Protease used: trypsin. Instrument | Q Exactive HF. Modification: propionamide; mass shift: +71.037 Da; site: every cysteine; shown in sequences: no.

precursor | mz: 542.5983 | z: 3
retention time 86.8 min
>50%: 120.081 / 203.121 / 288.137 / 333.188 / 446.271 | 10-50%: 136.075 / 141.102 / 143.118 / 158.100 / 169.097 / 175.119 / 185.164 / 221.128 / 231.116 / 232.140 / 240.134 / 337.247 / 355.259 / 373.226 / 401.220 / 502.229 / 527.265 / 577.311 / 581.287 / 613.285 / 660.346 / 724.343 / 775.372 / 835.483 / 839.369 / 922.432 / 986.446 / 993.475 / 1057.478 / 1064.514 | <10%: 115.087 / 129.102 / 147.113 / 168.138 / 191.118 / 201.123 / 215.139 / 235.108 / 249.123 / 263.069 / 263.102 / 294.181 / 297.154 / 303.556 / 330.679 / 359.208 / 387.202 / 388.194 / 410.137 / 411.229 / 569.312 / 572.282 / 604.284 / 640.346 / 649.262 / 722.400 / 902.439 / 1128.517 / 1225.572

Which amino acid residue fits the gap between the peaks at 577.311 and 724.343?
Here the gap is 147.032, a match for methionine (M) with oxidation with its residue mass of 147.035.

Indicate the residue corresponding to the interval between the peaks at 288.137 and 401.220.
The residue mass of leucine or isoleucine (L/I) is 113.084, which matches the gap of 113.083.

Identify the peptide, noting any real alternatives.
MVGIPAAFDM[Oxidation]MLTGR (probable)

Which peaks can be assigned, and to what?
120.081 = imm(F); 141.102 = int. PA-28; 169.097 = int. PA; 175.119 = y1; 203.121 = a2; 215.139 = int. LT; 231.116 = b2; 232.140 = y2; 235.108 = int. FD-28; 240.134 = int. PAA; 263.069 = int. DM[Oxidation]; 263.102 = int. FD; 288.137 = b3; 333.188 = y3; 373.226 = a4; 387.202 = int. PAAF; 401.220 = b4; 410.137 = int. FDM[Oxidation]; 446.271 = y4; 502.229 = int. PAAFD; 569.312 = b6; 577.311 = y5; 581.287 = y11-64^2; 604.284 = y11-18^2; 613.285 = y11^2; 640.346 = b7; 649.262 = int. PAAFDM[Oxidation]; 660.346 = y6-64; 724.343 = y6; 775.372 = y7-64; 839.369 = y7; 902.439 = b9; 986.446 = y8; 993.475 = y9-64; 1057.478 = y9; 1064.514 = y10-64; 1128.517 = y10; 1225.572 = y11

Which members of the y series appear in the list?
y1, y2, y3, y4, y5, y6, y7, y8, y9, y10 and y11.